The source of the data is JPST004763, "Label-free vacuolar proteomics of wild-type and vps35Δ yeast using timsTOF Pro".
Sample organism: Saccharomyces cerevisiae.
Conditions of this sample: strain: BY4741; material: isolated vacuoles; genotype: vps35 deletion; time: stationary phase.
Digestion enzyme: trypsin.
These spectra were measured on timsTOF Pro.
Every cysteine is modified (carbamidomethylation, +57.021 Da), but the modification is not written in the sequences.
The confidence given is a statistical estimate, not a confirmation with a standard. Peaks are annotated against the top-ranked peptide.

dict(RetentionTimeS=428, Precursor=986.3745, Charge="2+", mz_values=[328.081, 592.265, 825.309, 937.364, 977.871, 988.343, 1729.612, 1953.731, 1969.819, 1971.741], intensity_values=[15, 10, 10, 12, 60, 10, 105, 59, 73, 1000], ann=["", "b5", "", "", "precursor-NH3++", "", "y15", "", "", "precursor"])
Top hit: ELPHDDNDDEDANDDSR (low, 60%)